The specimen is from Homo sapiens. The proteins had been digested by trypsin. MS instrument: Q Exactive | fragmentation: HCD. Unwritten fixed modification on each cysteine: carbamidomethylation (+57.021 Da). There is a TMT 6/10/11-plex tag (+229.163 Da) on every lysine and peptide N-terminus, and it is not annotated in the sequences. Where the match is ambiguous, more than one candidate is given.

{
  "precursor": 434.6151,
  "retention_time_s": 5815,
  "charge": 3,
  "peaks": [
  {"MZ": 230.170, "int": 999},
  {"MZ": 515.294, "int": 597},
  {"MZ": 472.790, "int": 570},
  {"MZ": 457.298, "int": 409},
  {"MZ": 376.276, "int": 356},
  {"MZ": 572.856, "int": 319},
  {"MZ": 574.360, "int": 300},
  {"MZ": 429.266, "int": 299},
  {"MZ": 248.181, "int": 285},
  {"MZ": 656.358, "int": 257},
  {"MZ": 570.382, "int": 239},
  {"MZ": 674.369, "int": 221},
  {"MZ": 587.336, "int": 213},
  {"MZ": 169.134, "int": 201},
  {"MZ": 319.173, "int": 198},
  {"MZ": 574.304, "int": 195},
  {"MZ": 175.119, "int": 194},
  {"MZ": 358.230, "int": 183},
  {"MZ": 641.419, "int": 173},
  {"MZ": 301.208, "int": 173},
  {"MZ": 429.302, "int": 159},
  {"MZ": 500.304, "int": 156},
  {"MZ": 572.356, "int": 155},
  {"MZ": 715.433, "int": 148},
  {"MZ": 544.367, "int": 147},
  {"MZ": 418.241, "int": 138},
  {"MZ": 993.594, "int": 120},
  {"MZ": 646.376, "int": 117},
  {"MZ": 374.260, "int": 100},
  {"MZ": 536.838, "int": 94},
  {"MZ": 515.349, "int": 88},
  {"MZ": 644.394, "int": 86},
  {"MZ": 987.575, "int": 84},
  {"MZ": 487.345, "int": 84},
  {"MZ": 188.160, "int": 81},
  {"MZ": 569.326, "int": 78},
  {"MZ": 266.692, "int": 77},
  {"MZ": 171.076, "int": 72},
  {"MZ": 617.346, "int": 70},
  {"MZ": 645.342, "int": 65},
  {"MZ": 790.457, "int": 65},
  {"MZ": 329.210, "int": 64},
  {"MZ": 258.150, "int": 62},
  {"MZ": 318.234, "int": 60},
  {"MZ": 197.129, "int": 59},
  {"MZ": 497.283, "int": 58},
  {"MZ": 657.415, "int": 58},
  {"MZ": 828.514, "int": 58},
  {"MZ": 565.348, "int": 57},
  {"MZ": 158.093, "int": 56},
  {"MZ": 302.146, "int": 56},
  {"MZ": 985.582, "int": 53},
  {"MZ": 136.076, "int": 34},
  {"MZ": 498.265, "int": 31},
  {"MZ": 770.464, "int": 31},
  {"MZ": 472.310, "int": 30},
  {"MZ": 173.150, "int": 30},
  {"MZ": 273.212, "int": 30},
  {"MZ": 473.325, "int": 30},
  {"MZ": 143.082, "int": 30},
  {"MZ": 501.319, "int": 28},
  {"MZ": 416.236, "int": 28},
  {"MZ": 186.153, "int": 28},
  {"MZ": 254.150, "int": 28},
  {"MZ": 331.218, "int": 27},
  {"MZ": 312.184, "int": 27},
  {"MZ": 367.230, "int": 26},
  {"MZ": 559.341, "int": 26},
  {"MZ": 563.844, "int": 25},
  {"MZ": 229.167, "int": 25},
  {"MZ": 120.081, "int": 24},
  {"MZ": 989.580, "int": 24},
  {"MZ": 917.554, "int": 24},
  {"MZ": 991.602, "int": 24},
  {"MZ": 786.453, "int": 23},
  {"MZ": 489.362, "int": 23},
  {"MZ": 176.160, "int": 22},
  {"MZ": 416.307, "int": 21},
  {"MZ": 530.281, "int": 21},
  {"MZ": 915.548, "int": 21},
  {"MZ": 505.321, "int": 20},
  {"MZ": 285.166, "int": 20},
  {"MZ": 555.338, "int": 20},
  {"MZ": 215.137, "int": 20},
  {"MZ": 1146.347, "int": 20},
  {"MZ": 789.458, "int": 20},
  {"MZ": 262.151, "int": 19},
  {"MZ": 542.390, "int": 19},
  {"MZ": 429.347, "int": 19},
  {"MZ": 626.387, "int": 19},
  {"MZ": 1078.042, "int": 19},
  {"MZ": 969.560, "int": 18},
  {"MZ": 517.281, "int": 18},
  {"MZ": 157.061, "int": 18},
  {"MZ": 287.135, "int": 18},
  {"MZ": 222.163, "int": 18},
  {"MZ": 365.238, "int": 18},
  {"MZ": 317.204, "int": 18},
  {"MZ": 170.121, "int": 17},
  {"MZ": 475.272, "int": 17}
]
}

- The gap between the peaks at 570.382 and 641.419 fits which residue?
  Subtraction gives 71.037, which matches the residue mass of alanine (A) (71.037).

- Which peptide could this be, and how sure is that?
  * AGVLAERK (99%)

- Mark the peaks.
  230.170 [whole tag] | 266.692 [y2++] | 273.212 [a1] | 301.208 [b1] | 331.218 [y3++] | 358.230 [b2] | 376.276 [y1] | 429.302 [a3] | 457.298 [b3] | 501.319 [y7++] | 515.349 [y2-NH3] | 542.390 [a4] | 570.382 [b4] | 641.419 [b5] | 644.394 [y3-NH3] | 715.433 [y4-NH3] | 770.464 [b6] | 828.514 [y5-NH3]

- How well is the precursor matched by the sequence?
  Since the calculated m/z is 434.6150, the error works out to +0.2 ppm.

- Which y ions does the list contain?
  y1, y2, y3 and y7.